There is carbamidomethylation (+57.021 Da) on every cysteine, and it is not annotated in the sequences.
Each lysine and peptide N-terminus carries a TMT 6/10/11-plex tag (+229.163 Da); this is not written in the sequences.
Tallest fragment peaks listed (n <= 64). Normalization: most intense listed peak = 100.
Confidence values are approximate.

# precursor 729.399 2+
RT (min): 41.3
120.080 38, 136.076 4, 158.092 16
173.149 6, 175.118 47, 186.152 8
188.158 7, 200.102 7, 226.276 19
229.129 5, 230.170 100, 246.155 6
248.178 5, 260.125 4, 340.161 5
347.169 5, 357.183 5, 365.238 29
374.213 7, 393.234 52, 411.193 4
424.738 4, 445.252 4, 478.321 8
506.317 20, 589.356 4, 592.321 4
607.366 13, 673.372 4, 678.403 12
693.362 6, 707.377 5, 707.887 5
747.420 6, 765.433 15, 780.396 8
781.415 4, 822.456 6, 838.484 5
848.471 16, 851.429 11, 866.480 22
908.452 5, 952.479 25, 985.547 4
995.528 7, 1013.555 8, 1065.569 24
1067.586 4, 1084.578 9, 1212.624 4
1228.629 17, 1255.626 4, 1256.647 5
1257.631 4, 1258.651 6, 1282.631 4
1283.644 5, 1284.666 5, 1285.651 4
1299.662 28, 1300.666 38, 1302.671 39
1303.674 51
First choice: YITASTFAQAR
P(correct): 99%
Modified residues: only the fixed ones | Matched intensity: 65% | Bond coverage: 10 of 10 | Source protein: Ribonucleases P/MRP protein subunit POP1 (POP1, Q99575) | Position in protein: 101-111 | Taxon: Homo sapiens | Measured neutral mass: 1456.783 Da | Stretches of unproven order: none
Marked peaks: 230.17 (whole tag), 393.23 (b1), 175.12 (y1), 120.08 (imm(F)), 365.24 (a1), 952.48 (y9), 1065.57 (y10), 866.48 (b6), 506.32 (b2), 158.09 (y1-17), 848.47 (b6-18), 765.43 (b5), 607.37 (b3), 678.40 (b4), 851.43 (y8), 1084.58 (b8), 780.40 (y7), 478.32 (a2), 1013.56 (b7), 374.21 (y3), 200.10 (int AQ), 995.53 (b7-18), 747.42 (b5-18), 693.36 (y6), 246.16 (y2), 357.18 (y3-17), 347.17 (int FAQ), 229.13 (y2-17), 838.48 (a6), 1212.62 (b9), 445.25 (y4), 589.36 (b3-18), 260.13 (int TAS), 985.55 (a7), 592.32 (y5), 136.08 (imm(Y))

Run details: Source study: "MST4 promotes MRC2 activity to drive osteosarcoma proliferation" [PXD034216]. Species sampled: Homo sapiens. Sample conditions: strain: SaOS-2; material: osteosarcoma cells; tmt mix: MST4 overexpression and empty vector control, three replicates each. The digest was prepared with trypsin. MS2 spectra: HCD, acquired on Orbitrap Fusion.